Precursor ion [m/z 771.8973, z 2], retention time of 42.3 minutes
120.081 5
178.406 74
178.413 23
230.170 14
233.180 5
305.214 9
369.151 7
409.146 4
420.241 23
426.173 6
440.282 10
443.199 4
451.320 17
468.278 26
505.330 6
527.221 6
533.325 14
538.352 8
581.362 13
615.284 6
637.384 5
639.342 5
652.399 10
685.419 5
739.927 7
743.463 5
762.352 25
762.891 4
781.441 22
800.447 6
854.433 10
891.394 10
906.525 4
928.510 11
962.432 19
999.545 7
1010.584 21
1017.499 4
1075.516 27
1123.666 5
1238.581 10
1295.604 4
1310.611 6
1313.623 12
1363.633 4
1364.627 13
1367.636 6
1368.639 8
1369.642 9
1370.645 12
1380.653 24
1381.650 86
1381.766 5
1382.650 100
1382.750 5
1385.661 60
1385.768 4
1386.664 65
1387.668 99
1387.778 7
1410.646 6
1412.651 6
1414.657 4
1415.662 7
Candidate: [+304.2071]-YLAEFATGND[-18.0106]R
ID confidence: 85%
Alternative assignments: something else (15%)
Modifications: a TMTpro tag on the N-terminus and dehydration on D10; Error: +0.1 ppm; Bond coverage: 7 of 10; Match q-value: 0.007; Order taken from the database: G8-R11
Matched peaks:
120.081 5 immonium F
178.406 74 none
178.413 23 none
230.170 14 none
233.180 5 none
305.214 9 tag ion
369.151 7 y3-NH3
409.146 4 none
420.241 23 none
426.173 6 y4-NH3
440.282 10 a1
443.199 4 y4
451.320 17 none
468.278 26 b1
505.330 6 none
527.221 6 y5-NH3
533.325 14 none
538.352 8 none
581.362 13 b2
615.284 6 y6
637.384 5 none
639.342 5 none
652.399 10 b3
685.419 5 none
739.927 7 none
743.463 5 none
762.352 25 y7
762.891 4 prec-H2O++
781.441 22 b4
800.447 6 none
854.433 10 none
891.394 10 y8
906.525 4 none
928.510 11 b5
962.432 19 y9
999.545 7 b6
1010.584 21 none
1017.499 4 none
1075.516 27 y10
1123.666 5 none
1238.581 10 none
1295.604 4 none
1310.611 6 none
1313.623 12 none
1363.633 4 none
1364.627 13 none
1367.636 6 none
1368.639 8 none
1369.642 9 none
1370.645 12 none
1380.653 24 none
1381.650 86 none
1381.766 5 none
1382.650 100 none
1382.750 5 none
1385.661 60 none
1385.768 4 none
1386.664 65 none
1387.668 99 none
1387.778 7 none
1410.646 6 none
1412.651 6 none
1414.657 4 none
1415.662 7 none

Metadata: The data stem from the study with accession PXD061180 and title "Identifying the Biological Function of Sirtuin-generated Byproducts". Organism: Homo sapiens. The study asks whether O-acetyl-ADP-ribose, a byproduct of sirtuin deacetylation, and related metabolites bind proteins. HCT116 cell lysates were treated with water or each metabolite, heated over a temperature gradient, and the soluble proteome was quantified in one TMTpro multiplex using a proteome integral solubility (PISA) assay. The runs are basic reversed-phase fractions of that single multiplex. The sample: strain: HCT116; material: cell lysate; extract: soluble fraction after 48-58 °C heat gradient; multiplexed treatments: water control, O-acetyl-ADP-ribose, ADP-ribose, nicotinamide, NAD, AMP (1 mM each). Cleaved with trypsin. Instrument: Orbitrap Fusion Lumos, HCD.